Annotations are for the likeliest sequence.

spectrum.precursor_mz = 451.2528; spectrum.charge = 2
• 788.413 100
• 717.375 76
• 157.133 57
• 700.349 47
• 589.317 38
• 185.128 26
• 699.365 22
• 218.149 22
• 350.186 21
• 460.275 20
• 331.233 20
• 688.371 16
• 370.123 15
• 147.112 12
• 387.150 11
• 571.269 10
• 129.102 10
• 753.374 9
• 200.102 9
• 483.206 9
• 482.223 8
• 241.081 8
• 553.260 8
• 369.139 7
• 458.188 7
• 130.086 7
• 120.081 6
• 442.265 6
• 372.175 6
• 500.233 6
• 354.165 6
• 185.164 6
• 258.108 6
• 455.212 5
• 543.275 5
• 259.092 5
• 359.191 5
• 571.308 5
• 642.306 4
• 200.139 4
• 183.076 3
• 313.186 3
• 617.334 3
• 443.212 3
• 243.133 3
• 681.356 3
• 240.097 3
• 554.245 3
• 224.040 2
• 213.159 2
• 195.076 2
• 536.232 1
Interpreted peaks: 129.102 [y1-H2O], 130.086 [y1-NH3], 147.112 [y1], 157.133 [a2], 185.128 [b2], 200.102 [AQ internal], 200.139 [y2-H2O], 218.149 [y2], 240.097 [QE-H2O internal], 241.081 [EE-H2O internal], 243.133 [EL internal], 258.108 [QE internal], 259.092 [EE internal], 313.186 [b3], 331.233 [y3], 350.186 [y6-H2O 2+], 354.165 [EEL-H2O internal], 359.191 [y6 2+], 369.139 [QEE-H2O internal], 372.175 [EEL internal], 387.150 [QEE internal], 442.265 [y4-H2O], 443.212 [EELA internal], 458.188 [AQEE internal], 460.275 [y4], 500.233 [QEEL internal], 543.275 [a5], 553.260 [b5-H2O], 554.245 [b5-NH3], 571.269 [b5], 571.308 [y5-H2O], 589.317 [y5], 699.365 [y6-H2O], 700.349 [y6-NH3], 717.375 [y6], 788.413 [y7]
Match: LAQEELAK (0.99)
Modifications: none
Calculated monoisotopic mass: 900.4916 Da
Error: -0.7 ppm
Explained intensity: 86%
Bond coverage: 7 of 7
Source protein: Dynein heavy chain (SS50377_14661, V6LX80)
Residues: 3813-3820
Taxon: Spironucleus salmonicida
Precursor neutral mass: 900.491 Da

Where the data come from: Biological source: Spironucleus salmonicida. Experimental condition: extract: native anti-HA co-immunoprecipitation eluate. Proteins were proteolysed with trypsin. Recorded on Orbitrap Fusion Lumos.